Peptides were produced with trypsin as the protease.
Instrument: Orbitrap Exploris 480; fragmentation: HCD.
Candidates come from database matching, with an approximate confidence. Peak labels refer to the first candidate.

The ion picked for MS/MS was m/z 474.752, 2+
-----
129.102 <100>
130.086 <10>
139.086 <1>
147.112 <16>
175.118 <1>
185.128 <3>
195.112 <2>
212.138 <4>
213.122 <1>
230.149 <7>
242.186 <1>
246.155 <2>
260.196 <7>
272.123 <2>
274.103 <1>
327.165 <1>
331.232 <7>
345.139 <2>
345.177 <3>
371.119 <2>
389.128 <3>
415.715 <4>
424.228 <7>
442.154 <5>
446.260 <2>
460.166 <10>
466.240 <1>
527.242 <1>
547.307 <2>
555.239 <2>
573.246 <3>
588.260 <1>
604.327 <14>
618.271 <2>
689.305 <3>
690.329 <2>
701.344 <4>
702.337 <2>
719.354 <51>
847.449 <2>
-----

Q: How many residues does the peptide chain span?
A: 9 residues long.

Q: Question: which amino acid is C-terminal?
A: Lysine, i.e. K.

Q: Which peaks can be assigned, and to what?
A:
mz,ion
147.112,y1 +K
260.196,y2 +L
331.232,y3 +A
446.260,y4 +D
547.307,y5 +T
604.327,y6 +G
719.354,y7 +D
847.449,y8 +K
424.228,y8++
230.149,b2 +TK
345.177,b3 +D
618.271,b6 +GTD
689.305,b7 +A
129.102,y1-H2O
130.086,y1-NH3
242.186,y2-H2O
701.344,y7-H2O
415.715,y8-NH3++
212.138,b2-H2O
213.122,b2-NH3
327.165,b3-H2O
466.240,precursor-NH3++
185.128,AL internal
274.103,DGT internal
345.139,GTDA internal
389.128,DGTD internal

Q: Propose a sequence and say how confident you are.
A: TKDGTDALK
Probability correct: 99%

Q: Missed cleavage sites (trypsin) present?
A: 1 left uncut: after K2.

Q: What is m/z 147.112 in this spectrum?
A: Assignment for m/z 147.112: y1, i.e. the last residue (K), charge 1+.

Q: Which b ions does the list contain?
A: b2, b3, b6 and b7.

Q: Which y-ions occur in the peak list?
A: y1, y2, y3, y4, y5, y6, y7 and y8.